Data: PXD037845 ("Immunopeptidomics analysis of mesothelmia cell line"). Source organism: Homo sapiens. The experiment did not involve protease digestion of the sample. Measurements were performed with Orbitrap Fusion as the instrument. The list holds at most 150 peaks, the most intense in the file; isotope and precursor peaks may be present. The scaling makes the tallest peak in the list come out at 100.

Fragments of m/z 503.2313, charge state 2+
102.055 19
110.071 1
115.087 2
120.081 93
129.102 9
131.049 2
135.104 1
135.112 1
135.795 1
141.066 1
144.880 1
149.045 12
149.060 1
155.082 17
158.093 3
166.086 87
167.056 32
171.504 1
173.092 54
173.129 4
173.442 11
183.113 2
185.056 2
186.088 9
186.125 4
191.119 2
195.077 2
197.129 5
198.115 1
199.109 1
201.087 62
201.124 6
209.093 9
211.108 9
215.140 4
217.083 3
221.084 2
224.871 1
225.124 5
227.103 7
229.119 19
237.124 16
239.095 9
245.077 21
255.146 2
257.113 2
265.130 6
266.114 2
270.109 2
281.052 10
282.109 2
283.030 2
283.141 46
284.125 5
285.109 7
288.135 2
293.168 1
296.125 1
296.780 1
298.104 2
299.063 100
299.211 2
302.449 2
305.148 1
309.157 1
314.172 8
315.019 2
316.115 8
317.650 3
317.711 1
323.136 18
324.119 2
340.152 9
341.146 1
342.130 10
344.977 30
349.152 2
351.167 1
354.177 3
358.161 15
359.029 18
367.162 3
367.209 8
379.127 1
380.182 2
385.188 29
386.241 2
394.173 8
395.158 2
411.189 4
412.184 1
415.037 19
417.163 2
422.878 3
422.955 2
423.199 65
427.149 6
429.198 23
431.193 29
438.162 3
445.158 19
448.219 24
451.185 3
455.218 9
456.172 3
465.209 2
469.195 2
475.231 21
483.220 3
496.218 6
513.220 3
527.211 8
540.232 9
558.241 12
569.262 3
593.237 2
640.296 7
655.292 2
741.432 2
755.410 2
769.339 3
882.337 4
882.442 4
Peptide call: AEIDEPNAF
Posterior probability: 99%
Elemental formula: C44H64N10O17; Calculated monoisotopic mass: 1004.4451 Da; Bond coverage: 7 of 8; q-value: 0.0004; From protein: Serine/threonine-protein phosphatase 6 regulatory ankyrin repeat subunit C (ANKRD52, Q8NB46); Residues: 230-238; Organism: Homo sapiens; Neutral mass: 1004.448 Da
Ion assignments: E immonium 102.055, F immonium 120.081, y1 166.086, a2 173.092, b2 201.087, y2 237.124, int. PNA 283.141, b3 314.172, int. EPN-H2O 323.136, int. DEP-H2O 324.119, int. EID-H2O 340.152, int. EPN 341.146, int. DEP 342.130, y3 351.167, int. EID 358.161, b4-H2O 411.189, int. EPNA 412.184, b4 429.198, y4-NH3 431.193, y4 448.219, int. IDEP 455.218, int. DEPN 456.172, b5-H2O 540.232, b5 558.241, b6 655.292, b7 769.339